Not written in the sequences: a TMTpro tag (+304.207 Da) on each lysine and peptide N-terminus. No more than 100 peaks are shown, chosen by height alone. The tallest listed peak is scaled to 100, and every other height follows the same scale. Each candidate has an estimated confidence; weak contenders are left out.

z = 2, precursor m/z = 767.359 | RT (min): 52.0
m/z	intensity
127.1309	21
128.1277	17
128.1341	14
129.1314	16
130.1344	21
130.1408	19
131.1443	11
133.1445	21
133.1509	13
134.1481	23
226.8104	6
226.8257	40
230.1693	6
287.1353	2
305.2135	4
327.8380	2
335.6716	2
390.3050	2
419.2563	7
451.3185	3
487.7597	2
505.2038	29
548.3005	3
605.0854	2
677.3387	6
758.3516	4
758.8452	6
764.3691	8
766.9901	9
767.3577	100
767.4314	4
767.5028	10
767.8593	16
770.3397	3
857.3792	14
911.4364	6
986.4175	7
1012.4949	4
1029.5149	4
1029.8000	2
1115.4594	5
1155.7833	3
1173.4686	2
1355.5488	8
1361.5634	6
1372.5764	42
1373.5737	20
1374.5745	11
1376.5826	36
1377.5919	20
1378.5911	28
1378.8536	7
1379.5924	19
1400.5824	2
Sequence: NEESFTW[+31.9898]ER
How sure: high, 90%
Modified residues: dioxidation on W7 | Monoisotopic mass: 1532.7068 Da | Matched intensity: 57% | Backbone bonds with an ion: 6 of 8 | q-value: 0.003 | Protein: S-adenosylmethionine synthase (metK, Q6MPK2) | Position in protein: 364-372 | Measured neutral mass: 1532.703 Da
Ion assignments: tag reporter = 127.1309 | tag reporter = 128.1277 | tag reporter = 128.1341 | tag reporter = 129.1314 | tag reporter = 130.1344 | tag reporter = 130.1408 | tag reporter = 131.1443 | tag reporter = 133.1445 | tag reporter = 133.1509 | tag reporter = 134.1481 | y2-NH3 = 287.1353 | whole tag = 305.2135 | b1 = 419.2563 | y3-NH3 = 505.2038 | b2 = 548.3005 | b3 = 677.3387 | parent-H2O²⁺ = 758.3516 | parent-NH3²⁺ = 758.8452 | b4 = 764.3691 | parent²⁺ = 767.3577 | parent²⁺ M+1 = 767.8593 | y5 = 770.3397 | y6 = 857.3792 | b5 = 911.4364 | y7 = 986.4175 | b6 = 1012.4949 | y8 = 1115.4594

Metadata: Protease for the digest: trypsin. These spectra were measured on Orbitrap Fusion Lumos.